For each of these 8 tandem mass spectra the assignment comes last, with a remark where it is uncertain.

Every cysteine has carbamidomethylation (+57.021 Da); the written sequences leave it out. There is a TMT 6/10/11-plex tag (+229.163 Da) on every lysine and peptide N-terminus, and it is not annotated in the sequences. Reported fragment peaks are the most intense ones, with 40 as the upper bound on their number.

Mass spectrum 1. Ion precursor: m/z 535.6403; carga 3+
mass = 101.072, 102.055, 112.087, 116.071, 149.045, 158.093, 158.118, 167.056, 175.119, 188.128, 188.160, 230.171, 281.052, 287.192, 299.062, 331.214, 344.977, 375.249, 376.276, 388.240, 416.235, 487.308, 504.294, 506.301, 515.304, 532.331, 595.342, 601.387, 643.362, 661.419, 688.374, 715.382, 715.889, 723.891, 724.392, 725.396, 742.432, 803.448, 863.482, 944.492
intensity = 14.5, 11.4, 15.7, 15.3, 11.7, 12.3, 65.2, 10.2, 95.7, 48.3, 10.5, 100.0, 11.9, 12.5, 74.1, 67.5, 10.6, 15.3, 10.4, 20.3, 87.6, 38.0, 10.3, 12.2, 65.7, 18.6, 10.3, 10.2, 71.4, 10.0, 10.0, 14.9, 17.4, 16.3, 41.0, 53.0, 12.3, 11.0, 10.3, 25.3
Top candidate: GEVQVSDKER
Match probability: 0.99
Calculated mass: 1603.8935 Da | Precursor mass error: +3.4 ppm | Share of listed intensity explained: 58% | Backbone bonds with an ion: 7 of 9 | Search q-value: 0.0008 | Species: Mus musculus
Peak annotations: 175.119 -> y1+ | 661.419 -> y3+ | 331.214 -> y3++ | 863.482 -> y5+ | 595.342 -> y8++ | 287.192 -> b1+ | 416.235 -> b2+ | 515.304 -> b3+ | 643.362 -> b4+ | 742.432 -> b5+ | 944.492 -> b7+ | 158.093 -> y1-NH3+ | 388.240 -> a2+ | 487.308 -> a3+ | 101.072 -> imm Q | 102.055 -> imm E | 112.087 -> imm R-NH3 | 230.171 -> intact tag

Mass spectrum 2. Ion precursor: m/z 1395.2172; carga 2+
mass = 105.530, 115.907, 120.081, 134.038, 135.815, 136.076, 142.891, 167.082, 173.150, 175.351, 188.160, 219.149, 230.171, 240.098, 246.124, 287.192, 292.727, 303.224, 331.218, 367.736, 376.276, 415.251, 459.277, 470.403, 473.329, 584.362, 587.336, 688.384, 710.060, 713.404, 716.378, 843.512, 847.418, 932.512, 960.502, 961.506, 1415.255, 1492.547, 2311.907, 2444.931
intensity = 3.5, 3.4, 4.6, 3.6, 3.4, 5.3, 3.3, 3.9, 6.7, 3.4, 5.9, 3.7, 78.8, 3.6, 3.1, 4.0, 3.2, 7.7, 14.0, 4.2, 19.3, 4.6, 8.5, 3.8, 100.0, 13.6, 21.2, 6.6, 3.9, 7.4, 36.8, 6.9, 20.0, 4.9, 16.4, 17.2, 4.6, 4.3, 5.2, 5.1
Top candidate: TQQEMLYQTQMSTFIQEPK
Match probability: 0.99
Calculated mass: 2788.4181 Da | Precursor mass error: +0.6 ppm | Share of listed intensity explained: 81% | Backbone bonds with an ion: 9 of 18 | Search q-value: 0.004 | Species: Mus musculus
Peak annotations: 376.276 -> y1+ | 473.329 -> y2+ | 843.512 -> y5+ | 331.218 -> b1+ | 459.277 -> b2+ | 587.336 -> b3+ | 716.378 -> b4+ | 847.418 -> b5+ | 960.502 -> b6+ | 584.362 -> y3-H2O+ | 713.404 -> y4-NH3+ | 303.224 -> a1+ | 688.384 -> a4+ | 932.512 -> a6+ | 120.081 -> imm F | 136.076 -> imm Y | 230.171 -> intact tag | 961.506 -> b6+ isotope

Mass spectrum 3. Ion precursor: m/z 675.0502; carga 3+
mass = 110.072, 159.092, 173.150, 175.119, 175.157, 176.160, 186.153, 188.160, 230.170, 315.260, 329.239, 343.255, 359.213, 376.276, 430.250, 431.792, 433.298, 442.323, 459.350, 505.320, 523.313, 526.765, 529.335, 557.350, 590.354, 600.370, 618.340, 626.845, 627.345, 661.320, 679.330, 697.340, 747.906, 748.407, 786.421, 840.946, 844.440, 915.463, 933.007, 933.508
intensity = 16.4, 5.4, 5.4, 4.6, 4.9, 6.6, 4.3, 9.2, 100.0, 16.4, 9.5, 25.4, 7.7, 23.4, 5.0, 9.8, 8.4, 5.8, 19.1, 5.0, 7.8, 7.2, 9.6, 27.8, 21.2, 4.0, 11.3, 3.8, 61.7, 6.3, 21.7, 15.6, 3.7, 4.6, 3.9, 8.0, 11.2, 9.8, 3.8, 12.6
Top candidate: LWAEDSTEKEK
Match probability: 0.99
Calculated mass: 2022.1242 Da | Precursor mass error: +2.3 ppm | Share of listed intensity explained: 45% | Backbone bonds with an ion: 7 of 10 | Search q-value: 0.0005 | Species: Mus musculus
Peak annotations: 376.276 -> y1+ | 505.320 -> y2+ | 431.792 -> y3++ | 590.354 -> y6++ | 747.906 -> y9++ | 840.946 -> y10++ | 343.255 -> b1+ | 529.335 -> b2+ | 600.370 -> b3+ | 844.440 -> b5+ | 315.260 -> a1+ | 159.092 -> imm W | 230.170 -> intact tag | 748.407 -> y9++ isotope

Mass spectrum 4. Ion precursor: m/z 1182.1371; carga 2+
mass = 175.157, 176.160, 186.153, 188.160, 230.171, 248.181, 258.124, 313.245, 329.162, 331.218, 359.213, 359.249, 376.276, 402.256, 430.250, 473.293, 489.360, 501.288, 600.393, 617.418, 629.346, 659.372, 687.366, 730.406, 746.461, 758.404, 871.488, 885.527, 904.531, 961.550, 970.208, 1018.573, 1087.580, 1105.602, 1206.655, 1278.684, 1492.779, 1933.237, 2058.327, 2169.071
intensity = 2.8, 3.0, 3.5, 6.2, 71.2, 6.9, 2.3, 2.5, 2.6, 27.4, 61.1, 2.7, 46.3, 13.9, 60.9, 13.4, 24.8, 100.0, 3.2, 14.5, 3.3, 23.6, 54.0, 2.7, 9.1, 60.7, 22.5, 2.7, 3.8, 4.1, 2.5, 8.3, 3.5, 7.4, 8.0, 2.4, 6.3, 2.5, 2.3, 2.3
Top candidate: EAAWAITNATSGGSAEQIK
Match probability: 0.99
Calculated mass: 2362.2534 Da | Precursor mass error: +2.6 ppm | Share of listed intensity explained: 93% | Backbone bonds with an ion: 15 of 18 | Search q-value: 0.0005 | Species: Mus musculus
Peak annotations: 376.276 -> y1+ | 489.360 -> y2+ | 617.418 -> y3+ | 746.461 -> y4+ | 904.531 -> y6+ | 961.550 -> y7+ | 1018.573 -> y8+ | 1105.602 -> y9+ | 1206.655 -> y10+ | 1492.779 -> y13+ | 359.213 -> b1+ | 430.250 -> b2+ | 501.288 -> b3+ | 687.366 -> b4+ | 758.404 -> b5+ | 871.488 -> b6+ | 359.249 -> y1-NH3+ | 600.393 -> y3-NH3+ | 331.218 -> a1+ | 402.256 -> a2+ | 473.293 -> a3+ | 659.372 -> a4+ | 730.406 -> a5+ | 258.124 -> AW internal | 329.162 -> AAW internal | 230.171 -> intact tag

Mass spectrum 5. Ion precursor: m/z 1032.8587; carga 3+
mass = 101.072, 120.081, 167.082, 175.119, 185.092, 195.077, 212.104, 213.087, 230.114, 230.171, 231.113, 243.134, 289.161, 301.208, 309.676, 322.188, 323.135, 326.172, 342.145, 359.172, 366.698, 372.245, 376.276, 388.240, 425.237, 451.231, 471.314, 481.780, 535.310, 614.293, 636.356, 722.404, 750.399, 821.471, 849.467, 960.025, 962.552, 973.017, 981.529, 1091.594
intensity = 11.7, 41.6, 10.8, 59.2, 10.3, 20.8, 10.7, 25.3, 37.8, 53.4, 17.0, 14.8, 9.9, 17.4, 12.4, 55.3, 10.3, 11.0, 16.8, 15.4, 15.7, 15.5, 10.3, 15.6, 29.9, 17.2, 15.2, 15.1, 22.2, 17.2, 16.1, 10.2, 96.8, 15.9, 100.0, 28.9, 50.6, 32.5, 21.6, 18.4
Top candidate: ASFTNVIETQFTVSGLTQNSQYEFR
Match probability: 0.99
Calculated mass: 3095.5403 Da | Precursor mass error: +4.5 ppm | Share of listed intensity explained: 66% | Backbone bonds with an ion: 12 of 24 | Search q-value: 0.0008 | Species: Mus musculus
Peak annotations: 175.119 -> y1+ | 322.188 -> y2+ | 451.231 -> y3+ | 614.293 -> y4+ | 301.208 -> b1+ | 388.240 -> b2+ | 535.310 -> b3+ | 636.356 -> b4+ | 750.399 -> b5+ | 849.467 -> b6+ | 962.552 -> b7+ | 1091.594 -> b8+ | 722.404 -> a5+ | 821.471 -> a6+ | 212.104 -> TQ-H2O internal | 230.114 -> TQ internal | 243.134 -> IE internal | 101.072 -> imm Q | 120.081 -> imm F | 230.171 -> intact tag

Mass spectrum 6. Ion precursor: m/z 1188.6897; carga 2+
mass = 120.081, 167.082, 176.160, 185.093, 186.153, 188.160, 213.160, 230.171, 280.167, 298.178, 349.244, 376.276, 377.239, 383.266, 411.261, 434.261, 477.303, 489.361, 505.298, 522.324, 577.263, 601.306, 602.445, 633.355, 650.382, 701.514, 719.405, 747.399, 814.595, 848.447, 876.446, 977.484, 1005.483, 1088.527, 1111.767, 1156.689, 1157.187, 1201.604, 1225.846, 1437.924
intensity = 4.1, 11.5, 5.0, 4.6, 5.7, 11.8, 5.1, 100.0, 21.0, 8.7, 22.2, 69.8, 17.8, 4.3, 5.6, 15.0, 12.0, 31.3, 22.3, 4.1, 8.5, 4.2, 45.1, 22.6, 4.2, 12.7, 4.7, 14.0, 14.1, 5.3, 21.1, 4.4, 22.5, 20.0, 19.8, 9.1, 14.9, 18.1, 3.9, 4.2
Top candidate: FGAQNEEM[+15.9949]LPSILVLLK
Match probability: 0.99
Calculated mass: 2375.3540 Da | Precursor mass error: +4.6 ppm | Share of listed intensity explained: 91% | Backbone bonds with an ion: 13 of 16 | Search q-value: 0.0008 | Species: Mus musculus
Peak annotations: 376.276 -> y1+ | 489.361 -> y2+ | 602.445 -> y3+ | 701.514 -> y4+ | 814.595 -> y5+ | 1111.767 -> y8+ | 377.239 -> b1+ | 434.261 -> b2+ | 505.298 -> b3+ | 633.355 -> b4+ | 747.399 -> b5+ | 876.446 -> b6+ | 1005.483 -> b7+ | 1088.527 -> b8-CH4SO+ | 1201.604 -> b9-CH4SO+ | 349.244 -> a1+ | 477.303 -> a3+ | 719.405 -> a5+ | 848.447 -> a6+ | 977.484 -> a7+ | 1156.689 -> precursor-CH4SO++ | 167.082 -> PS-H2O internal | 185.093 -> PS internal | 213.160 -> LV internal | 280.167 -> LPS-H2O internal | 298.178 -> LPS internal | 411.261 -> LPSI internal | 120.081 -> imm F | 230.171 -> intact tag | 1157.187 -> precursor-CH4SO++ isotope

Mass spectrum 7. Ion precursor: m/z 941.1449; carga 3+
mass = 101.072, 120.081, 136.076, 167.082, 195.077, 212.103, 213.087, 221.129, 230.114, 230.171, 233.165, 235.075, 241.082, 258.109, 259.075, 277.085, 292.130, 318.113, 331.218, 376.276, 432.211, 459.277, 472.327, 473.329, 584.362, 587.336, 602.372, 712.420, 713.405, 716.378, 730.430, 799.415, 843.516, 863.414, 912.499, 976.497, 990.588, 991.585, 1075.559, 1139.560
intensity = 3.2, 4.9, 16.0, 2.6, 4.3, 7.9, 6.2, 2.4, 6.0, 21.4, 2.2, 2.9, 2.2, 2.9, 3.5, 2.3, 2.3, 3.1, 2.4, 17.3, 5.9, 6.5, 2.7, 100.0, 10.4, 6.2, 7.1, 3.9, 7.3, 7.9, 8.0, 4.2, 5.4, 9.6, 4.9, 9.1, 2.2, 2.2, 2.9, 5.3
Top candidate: TQQEM[+15.9949]LYQTQM[+15.9949]STFIQEPK
Match probability: 0.99
Calculated mass: 2820.4080 Da | Precursor mass error: +1.7 ppm | Share of listed intensity explained: 90% | Backbone bonds with an ion: 13 of 18 | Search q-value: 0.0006 | Species: Mus musculus
Peak annotations: 376.276 -> y1+ | 473.329 -> y2+ | 602.372 -> y3+ | 730.430 -> y4+ | 843.516 -> y5+ | 990.588 -> y6+ | 331.218 -> b1+ | 459.277 -> b2+ | 587.336 -> b3+ | 716.378 -> b4+ | 863.414 -> b5+ | 976.497 -> b6+ | 1139.560 -> b7+ | 584.362 -> y3-H2O+ | 712.420 -> y4-H2O+ | 713.405 -> y4-NH3+ | 799.415 -> b5-CH4SO+ | 912.499 -> b6-CH4SO+ | 1075.559 -> b7-CH4SO+ | 212.103 -> QT-H2O internal | 230.114 -> QT internal | 235.075 -> M[+15.9949]S internal | 258.109 -> QE internal | 259.075 -> EM[+15.9949]-H2O internal | 277.085 -> EM[+15.9949] internal | 292.130 -> YQ internal | 101.072 -> imm Q | 120.081 -> imm F | 136.076 -> imm Y | 230.171 -> intact tag | 991.585 -> y6+ isotope

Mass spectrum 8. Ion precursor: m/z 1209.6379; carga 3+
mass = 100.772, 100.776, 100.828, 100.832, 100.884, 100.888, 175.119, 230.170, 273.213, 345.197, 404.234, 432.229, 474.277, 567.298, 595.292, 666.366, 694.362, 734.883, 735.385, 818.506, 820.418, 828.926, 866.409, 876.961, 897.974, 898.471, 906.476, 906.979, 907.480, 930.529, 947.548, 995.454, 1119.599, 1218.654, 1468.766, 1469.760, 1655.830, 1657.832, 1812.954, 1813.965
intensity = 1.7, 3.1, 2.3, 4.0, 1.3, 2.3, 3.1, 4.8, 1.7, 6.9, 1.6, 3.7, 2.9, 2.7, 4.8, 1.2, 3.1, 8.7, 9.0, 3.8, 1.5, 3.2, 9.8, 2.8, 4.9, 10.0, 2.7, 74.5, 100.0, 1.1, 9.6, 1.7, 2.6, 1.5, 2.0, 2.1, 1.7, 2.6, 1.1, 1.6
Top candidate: HQGVM[+15.9949]VGIM[+15.9949]VGMGQKDSYVGDEAQSKR
Match probability: 0.25
Also possible: HQGVM[+15.9949]VGIMVGM[+15.9949]GQKDSYVGDEAQSKR (confidence 0.20); HQGVMVGIM[+15.9949]VGM[+15.9949]GQKDSYVGDEAQSKR (confidence 0.15); other (confidence 0.40)
The peaks do not settle the modification site.
Peak annotations, taking the likeliest candidate: 175.119 -> y1+ | 818.506 -> y5+ | 947.548 -> y6+ | 474.277 -> y6++ | 1119.599 -> y8+ | 1468.766 -> y11+ | 734.883 -> y11++ | 930.529 -> y6-NH3+ | 230.170 -> intact tag | 735.385 -> y11++ isotope | 1469.760 -> y11+ isotope

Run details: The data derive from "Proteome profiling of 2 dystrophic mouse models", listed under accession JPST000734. Origin (species): Mus musculus. Protease used: trypsin. Acquisition details: instrument Q Exactive, fragmentation HCD.